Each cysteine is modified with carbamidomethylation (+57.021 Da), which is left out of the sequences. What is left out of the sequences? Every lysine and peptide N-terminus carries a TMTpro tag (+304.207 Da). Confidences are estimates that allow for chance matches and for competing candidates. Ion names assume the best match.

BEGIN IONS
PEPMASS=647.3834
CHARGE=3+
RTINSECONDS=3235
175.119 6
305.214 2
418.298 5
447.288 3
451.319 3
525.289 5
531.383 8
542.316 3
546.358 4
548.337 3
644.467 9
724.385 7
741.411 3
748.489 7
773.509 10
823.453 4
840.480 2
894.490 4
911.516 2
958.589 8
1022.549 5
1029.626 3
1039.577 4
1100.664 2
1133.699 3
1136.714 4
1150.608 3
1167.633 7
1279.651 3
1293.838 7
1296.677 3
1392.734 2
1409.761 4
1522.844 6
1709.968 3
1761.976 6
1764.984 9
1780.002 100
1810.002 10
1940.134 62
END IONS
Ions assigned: {"175.119": "y1", "542.316": "y4", "741.411": "y6", "840.480": "y7", "911.516": "y8", "1039.577": "y10", "1167.633": "y11", "1296.677": "y12", "1409.761": "y13", "1522.844": "y14", "418.298": "b1", "531.383": "b2", "644.467": "b3", "773.509": "b4", "958.589": "b6", "1029.626": "b7", "1100.664": "b8", "525.289": "y4-17", "724.385": "y6-17", "823.453": "y7-17", "894.490": "y8-17", "1022.549": "y10-17", "1150.608": "y11-17", "1279.651": "y12-17", "1392.734": "y13-17", "1940.134": "precursor", "305.214": "tag ion"}
Peptide call: LLLEQGAAVAQPNRR
ID confidence: almost certain
Mods: only the fixed ones
Chemical formula: C78[13C]7H147N25[15N]2O24
Calculated monoisotopic mass: 1939.1288 Da
Precursor mass error: -0.2 ppm
Cleavages seen: 11 of 14
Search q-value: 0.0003
From protein: Protein TANC2 (Tanc2, F1LTE0)
Location: 1052-1066
Precursor neutral mass: 1939.128 Da
Residues the ladder does not order: A10-Q11, P12-R14

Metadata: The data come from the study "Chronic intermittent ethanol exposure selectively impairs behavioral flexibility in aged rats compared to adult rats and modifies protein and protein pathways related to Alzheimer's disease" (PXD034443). Sample: Rattus norvegicus. Conditions of this sample: material: hippocampus; time: aged (70 weeks old at start); tmt mix: ethanol gavage and water gavage rats; fraction: 13. Proteins were proteolysed with trypsin. Data were collected on Q Exactive HF.